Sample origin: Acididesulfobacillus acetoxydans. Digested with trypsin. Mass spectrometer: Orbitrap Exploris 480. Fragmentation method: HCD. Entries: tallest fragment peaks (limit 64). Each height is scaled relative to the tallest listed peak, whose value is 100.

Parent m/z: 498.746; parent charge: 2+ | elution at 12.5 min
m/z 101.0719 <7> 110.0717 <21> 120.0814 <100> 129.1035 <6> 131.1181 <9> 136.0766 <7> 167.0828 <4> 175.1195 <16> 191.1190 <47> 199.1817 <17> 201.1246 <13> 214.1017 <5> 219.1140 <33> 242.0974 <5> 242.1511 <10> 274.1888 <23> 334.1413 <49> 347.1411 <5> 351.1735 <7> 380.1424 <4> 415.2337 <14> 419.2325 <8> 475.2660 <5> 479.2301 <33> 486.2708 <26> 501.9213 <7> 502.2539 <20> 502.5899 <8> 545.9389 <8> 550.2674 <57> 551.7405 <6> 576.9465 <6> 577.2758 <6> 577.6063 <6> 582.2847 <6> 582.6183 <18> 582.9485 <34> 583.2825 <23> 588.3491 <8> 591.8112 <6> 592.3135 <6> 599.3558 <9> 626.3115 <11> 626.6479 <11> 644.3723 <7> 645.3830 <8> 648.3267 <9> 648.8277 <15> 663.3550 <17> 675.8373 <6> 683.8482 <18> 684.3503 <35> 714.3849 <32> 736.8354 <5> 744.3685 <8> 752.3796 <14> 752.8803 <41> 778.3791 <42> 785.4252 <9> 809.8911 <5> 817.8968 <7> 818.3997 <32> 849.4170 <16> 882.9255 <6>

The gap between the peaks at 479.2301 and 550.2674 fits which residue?
Gap of 71.0373 observed, consistent with residue mass 71.0371 for alanine (A).

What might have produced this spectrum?
#1 FADIAGAM(ox)GK | 99%

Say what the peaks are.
{"imm. F": 120.08, "y1-H2O": 129.10, "a2": 191.12, "b2": 219.11, "internal-IAG": 242.15, "b3": 334.14, "internal-AGAM(ox)": 347.14, "y3": 351.17, "y5-CH4SO": 415.23, "y5": 479.23, "y6-CH4SO": 486.27, "y6": 550.27, "y7-CH4SO": 599.36, "y7": 663.36, "y8-CH4SO": 714.38, "y8": 778.38, "y9": 849.42}

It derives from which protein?
1,3-propanediol dehydrogenase (DEACI_0773, A0A8S0VVU0), residues 304 to 313.

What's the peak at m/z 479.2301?
m/z 479.2301 is labelled y5, which refers to the last 5 residues (GAMGK), charge 1+.

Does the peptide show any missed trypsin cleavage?
The peptide contains none.